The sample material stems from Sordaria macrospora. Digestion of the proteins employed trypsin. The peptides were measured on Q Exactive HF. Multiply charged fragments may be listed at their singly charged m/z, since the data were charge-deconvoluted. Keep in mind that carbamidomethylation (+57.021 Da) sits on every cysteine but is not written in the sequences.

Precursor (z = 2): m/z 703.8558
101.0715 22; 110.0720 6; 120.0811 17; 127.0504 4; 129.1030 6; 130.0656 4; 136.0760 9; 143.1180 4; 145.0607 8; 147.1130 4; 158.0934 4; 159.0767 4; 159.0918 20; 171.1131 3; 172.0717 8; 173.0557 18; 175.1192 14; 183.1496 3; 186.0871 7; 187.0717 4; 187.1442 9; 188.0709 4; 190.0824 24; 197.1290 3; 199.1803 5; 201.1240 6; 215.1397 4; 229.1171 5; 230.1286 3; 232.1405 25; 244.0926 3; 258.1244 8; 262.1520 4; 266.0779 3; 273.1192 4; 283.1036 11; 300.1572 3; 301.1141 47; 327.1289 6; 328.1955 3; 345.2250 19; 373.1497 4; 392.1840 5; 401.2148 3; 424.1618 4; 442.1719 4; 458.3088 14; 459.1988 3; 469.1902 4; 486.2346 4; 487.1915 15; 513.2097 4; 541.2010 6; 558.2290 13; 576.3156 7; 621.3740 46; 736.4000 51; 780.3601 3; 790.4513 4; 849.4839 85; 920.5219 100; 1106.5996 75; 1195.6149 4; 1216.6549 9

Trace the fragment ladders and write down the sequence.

The precursor ion (m/z 703.8558, charge 2+) has a neutral mass of 1405.697 Da.

The y ions, taken from the C-terminus, build up from water plus a proton (19.018):
y1 175.1192: +156.1014 = R
y2 232.1405: +57.0213 = G
y3 345.2250: +113.0845 = L/I
y4 458.3088: +113.0838 = L/I
y5 621.3740: +163.0652 = Y
y6 736.4000: +115.0260 = D
y7 849.4839: +113.0839 = L/I
y8 920.5219: +71.0380 = A
y9 1106.5996: +186.0777 = W
Beyond the last y ion, up to the whole peptide (MH+): 300.10 = a gap, perhaps H + Y, or N + W

Reading the b ions from the N-terminus, with a proton (1.007) as the start:
b2 173.0557: +172.0484 = a gap, perhaps D + G
b3 301.1141: +128.0584 = Q
b4 487.1915: +186.0774 = W
b5 558.2290: +71.0375 = A

Together the steps give {172.0484}QWALDYLLGR, with each open stretch written as its mass. Each L may be isoleucine.

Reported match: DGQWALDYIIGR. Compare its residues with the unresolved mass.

172.0484: DG, 172.048 by calculation
Its calculated mass is 1405.699 Da, and the precursor gives 1405.697.

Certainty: very high, 99%
What each peak is: 101.0715 is immonium Q, 136.0760 is immonium Y, 143.1180 is IG-28 internal, 145.0607 is a2, 158.0934 is y1-17, 159.0918 is immonium W, 171.1131 is IG internal, 173.0557 is b2, 175.1192 is y1, 186.0871 is GQ internal, 201.1240 is LD-28 internal, 229.1171 is LD internal, 230.1286 is WA-28 internal, 232.1405 is y2, 258.1244 is WA internal, 273.1192 is a3, 283.1036 is b3-18, 300.1572 is ALD internal, 301.1141 is b3, 328.1955 is y3-17, 345.2250 is y3, 392.1840 is LDY internal, 458.3088 is y4, 459.1988 is a4, 486.2346 is WALD internal, 487.1915 is b4, 541.2010 is b5-17, 558.2290 is b5, 621.3740 is y5, 736.4000 is y6, 849.4839 is y7, 920.5219 is y8, 1106.5996 is y9, 1216.6549 is y10-18